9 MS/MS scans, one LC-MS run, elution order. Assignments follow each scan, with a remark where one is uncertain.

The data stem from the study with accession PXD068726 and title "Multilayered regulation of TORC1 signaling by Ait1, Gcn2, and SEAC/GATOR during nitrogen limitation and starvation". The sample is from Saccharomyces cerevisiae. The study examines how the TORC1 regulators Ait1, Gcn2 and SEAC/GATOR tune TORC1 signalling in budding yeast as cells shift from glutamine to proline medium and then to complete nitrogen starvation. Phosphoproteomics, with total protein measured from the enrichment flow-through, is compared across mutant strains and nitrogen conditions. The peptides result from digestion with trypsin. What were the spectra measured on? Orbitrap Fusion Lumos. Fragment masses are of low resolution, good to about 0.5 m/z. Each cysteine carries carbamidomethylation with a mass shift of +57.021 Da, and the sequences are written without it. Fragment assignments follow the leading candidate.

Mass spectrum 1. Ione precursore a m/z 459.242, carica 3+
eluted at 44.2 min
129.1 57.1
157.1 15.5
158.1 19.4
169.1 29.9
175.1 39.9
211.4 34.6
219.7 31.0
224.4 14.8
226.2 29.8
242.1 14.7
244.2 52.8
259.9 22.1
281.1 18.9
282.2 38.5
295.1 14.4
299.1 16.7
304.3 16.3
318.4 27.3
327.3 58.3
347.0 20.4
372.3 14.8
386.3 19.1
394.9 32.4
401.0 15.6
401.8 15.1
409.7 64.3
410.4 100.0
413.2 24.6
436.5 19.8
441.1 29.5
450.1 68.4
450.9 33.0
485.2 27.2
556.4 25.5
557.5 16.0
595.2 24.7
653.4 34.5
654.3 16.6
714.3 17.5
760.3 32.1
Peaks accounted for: y2 (244.2); y3 (372.3); y4 (485.2); y5 (556.4); y6 (653.4); y6^2 (327.3); y1-H2O (129.1); b4-H3PO4 (413.2); y2-H2O or b2-NH3 (226.2); y6+i (654.3)
Candidates:
1) KNTS[Phospho]PDPALKPK - 80%
2) KNT[Phospho]SPDPALKPK - 20%
The fragments leave the site open.

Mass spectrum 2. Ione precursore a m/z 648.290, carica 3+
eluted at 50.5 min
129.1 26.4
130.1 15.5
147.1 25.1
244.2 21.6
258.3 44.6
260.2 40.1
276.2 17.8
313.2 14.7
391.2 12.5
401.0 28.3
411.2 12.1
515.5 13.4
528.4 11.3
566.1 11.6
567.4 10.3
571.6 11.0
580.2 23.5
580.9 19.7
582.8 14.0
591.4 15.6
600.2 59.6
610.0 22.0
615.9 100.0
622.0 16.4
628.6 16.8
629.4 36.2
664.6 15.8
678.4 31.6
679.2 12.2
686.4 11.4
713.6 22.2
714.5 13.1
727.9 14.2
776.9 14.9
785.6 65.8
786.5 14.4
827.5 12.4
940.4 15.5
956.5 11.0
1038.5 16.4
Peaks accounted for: y1 (147.1); y2 (276.2); y3 (391.2); y6 (686.4); b10^2 (629.4); b13^2 (776.9); b7-H3PO4^2 (401.0); b10-H3PO4^2 (580.2); b14-H3PO4^2 (785.6); a1 or y1-H2O (129.1); precursor-H3PO4^3 (615.9)
Candidates:
1) RS[Phospho]RDSESTEEPVVDEK - 75%
2) RSRDSES[Phospho]TEEPVVDEK - 10%
The fragments leave the site open.

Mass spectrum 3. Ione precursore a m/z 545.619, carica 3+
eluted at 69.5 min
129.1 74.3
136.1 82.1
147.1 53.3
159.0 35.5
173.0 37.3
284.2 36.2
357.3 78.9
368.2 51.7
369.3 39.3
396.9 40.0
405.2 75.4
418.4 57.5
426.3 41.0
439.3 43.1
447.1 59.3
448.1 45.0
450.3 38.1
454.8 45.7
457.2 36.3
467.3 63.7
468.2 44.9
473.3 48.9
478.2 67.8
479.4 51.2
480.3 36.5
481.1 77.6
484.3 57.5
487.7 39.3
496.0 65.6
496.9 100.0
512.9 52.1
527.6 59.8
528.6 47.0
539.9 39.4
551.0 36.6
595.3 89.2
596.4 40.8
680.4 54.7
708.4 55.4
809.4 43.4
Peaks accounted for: y1 (147.1); y3 (357.3); b3 (368.2); b4 (467.3); b5 (595.3); b6 (708.4); b7^2 (405.2); y4-H3PO4 (426.3); a1 or y1-H2O (129.1); precursor-H2O^3 (539.9); b5+i (596.4)
Candidates:
1) RPNVQLTQSSS[Phospho]PIK - 70%
2) RPNVQLTQS[Phospho]SSPIK - 15%
3) RPNVQLTQSS[Phospho]SPIK - 10%
The fragments leave the site open.

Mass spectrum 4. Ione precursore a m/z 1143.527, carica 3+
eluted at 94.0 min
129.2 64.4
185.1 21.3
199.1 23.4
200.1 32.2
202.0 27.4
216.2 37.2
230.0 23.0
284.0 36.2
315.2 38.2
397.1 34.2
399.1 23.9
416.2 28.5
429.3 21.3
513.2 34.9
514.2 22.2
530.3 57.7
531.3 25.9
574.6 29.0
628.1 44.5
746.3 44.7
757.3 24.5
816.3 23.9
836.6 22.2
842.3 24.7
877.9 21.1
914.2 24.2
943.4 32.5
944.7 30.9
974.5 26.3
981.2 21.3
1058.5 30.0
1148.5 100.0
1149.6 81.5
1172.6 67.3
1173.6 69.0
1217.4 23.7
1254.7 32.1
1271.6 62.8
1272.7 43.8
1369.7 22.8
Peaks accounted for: y5 (628.1); y12 (1369.7); y15^2 (842.3); b2 (200.1); b3 (315.2); b4^2 (202.0); b7 (746.3); b11 (1148.5); b11^2 (574.6); y1-H2O (129.2); y2-H3PO4 (216.2); y4-H3PO4 (416.2); y5-H3PO4 (530.3); y10-H3PO4 (1058.5); y11-H3PO4 (1172.6); y12-H3PO4 (1271.6); b5-H2O (513.2); b16^2 or b8-NH3 (816.3); b11+i (1149.6); y12-H3PO4+i (1272.7)
Candidates:
1) KADSESKSEADPEGLSNSNIVNDADNINSIS[Phospho]K - 90%
2) KADSESKSEADPEGLSNSNIVNDADNINS[Phospho]ISK - 10%
The fragments leave the site open.

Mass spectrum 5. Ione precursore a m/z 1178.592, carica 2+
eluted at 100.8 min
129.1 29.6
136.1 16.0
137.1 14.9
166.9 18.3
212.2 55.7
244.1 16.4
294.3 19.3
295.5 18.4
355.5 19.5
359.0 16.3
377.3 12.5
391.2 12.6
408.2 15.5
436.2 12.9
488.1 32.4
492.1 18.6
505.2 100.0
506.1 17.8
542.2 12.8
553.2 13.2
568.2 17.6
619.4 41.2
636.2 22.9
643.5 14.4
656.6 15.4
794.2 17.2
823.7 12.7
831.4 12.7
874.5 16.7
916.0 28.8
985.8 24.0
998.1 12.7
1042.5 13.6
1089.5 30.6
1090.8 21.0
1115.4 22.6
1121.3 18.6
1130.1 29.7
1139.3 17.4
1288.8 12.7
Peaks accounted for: y2 (294.3); y3 (408.2); y4 (505.2); y5 (619.4); b10 (1089.5); y1-H2O (129.1); y3-NH3 (391.2); b3-H2O (244.1); y4+i (506.1)
Candidates:
1) SSSVTTELQRPSS[Phospho]VVVNPNFK - 35%
2) SSSVTTELQRPS[Phospho]SVVVNPNFK - 30%
3) SSS[Phospho]VTTELQRPSSVVVNPNFK - 10%
The fragments leave the site open.

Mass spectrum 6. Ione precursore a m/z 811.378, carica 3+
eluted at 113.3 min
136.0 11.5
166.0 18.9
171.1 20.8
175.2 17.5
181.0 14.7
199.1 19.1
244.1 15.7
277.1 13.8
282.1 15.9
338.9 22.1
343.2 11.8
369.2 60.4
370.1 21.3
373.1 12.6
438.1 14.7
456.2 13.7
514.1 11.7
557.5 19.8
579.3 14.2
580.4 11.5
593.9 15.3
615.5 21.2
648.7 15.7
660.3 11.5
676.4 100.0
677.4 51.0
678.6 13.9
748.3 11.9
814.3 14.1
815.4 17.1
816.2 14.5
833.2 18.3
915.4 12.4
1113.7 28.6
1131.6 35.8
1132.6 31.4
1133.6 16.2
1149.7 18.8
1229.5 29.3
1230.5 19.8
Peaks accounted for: y1 (175.2); y3 (369.2); y5 (579.3); y6 (676.4); y6^2 (338.9); y10 (1132.6); y11 (1229.5); y11^2 (615.5); b8 (833.2); y11-H3PO4 (1131.6); b8-H2O (815.4); b9-NH3 (915.4); y3+i (370.1); y6+i (677.4); y10+i (1133.6); y11+i (1230.5)
Candidates:
1) GDNSSENEVSAIPTTSS[Phospho]PPLPPR - 65%
2) GDNSSENEVSAIPTTS[Phospho]SPPLPPR - 10%
3) GDNSSENEVSAIPTT[Phospho]SSPPLPPR - 5%
The fragments leave the site open.

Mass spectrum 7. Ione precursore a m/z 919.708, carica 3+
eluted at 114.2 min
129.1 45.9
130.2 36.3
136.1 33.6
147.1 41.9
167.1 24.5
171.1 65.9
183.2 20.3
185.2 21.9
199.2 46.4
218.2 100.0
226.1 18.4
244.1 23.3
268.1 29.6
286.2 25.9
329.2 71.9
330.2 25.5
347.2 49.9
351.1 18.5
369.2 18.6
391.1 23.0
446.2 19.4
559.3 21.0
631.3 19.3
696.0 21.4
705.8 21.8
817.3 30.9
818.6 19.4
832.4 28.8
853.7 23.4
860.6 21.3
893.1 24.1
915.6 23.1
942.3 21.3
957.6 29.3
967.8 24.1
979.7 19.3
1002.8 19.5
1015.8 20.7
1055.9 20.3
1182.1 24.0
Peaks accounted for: y1 (147.1); y2 (218.2); y3 (347.2); y4 (446.2); y5 (559.3); y7 (817.3); b2 (199.2); b3 (286.2); y1-H2O (129.1); y11-H3PO4^2 (631.3); y12-H3PO4^2 (696.0); y15-H3PO4^2 (860.6); b3-H2O (268.1); b4-H2O (369.2); a2 (171.1); y21^3 or y22-H3PO4^3 (853.7); immonium Y (136.1)
Candidates:
1) TPSTNEFYDDVES[Phospho]HGT[Phospho]EELVEAK - 85%
2) TPSTNEFY[Phospho]DDVESHGT[Phospho]EELVEAK - 5%
The fragments leave the site open.

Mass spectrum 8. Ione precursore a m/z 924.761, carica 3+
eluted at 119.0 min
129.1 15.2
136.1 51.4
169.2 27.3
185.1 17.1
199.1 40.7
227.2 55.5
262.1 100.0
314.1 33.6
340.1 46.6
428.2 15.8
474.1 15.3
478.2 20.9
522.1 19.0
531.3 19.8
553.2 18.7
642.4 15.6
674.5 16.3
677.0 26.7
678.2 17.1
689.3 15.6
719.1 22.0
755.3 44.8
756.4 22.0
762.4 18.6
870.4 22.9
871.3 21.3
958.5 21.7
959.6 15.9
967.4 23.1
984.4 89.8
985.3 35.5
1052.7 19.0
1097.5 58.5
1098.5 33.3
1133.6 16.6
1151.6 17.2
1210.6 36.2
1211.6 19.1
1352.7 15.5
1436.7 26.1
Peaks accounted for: y2 (262.1); y4 (478.2); y6 (755.3); y7 (870.4); y8 (984.4); y9 (1097.5); y10 (1210.6); y12 (1436.7); y12^2 (719.1); y13^2 (762.4); y8-NH3 (967.4); b2-NH3 (199.1); b5-H3PO4 (531.3); b7-H3PO4 (689.3); b11-H3PO4 (1151.6); immonium Y (136.1); y6+i (756.4); y8+i (985.3); y9+i (1098.5); y10+i (1211.6)
Candidates:
1) SKS[Phospho]FVGTAEYVSPELLNDNYTDSR - 55%
2) S[Phospho]KSFVGTAEYVSPELLNDNYTDSR - 25%
3) SKSFVGT[Phospho]AEYVSPELLNDNYTDSR - 10%
The fragments leave the site open.

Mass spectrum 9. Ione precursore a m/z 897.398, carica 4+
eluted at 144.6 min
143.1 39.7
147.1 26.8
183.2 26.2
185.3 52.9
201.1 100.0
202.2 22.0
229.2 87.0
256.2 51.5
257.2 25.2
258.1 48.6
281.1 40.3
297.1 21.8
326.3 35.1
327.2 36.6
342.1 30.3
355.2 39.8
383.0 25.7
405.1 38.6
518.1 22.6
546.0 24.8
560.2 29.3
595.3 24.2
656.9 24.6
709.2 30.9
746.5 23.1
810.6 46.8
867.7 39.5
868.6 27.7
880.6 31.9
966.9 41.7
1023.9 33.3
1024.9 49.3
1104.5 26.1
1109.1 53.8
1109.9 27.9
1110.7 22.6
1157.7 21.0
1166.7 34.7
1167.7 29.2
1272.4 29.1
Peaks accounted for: y1 (147.1); y3 (405.1); y4 (518.1); y9^2 (560.2); y10^2 (595.3); y15^2 (867.7); y23^3 (880.6); b2 (229.2); b3 (342.1); b11 (1157.7); y18-H3PO4^2 (1023.9); y20-H3PO4^2 (1109.1); y21-H3PO4^2 (1166.7); a2 (201.1); y21^3 or y14^2 (810.6); b12 or y22^2 (1272.4)
Candidates:
1) DLLDFAGTNPLDGIDS[Phospho]QDEGEDAERNSNIEEK - 90%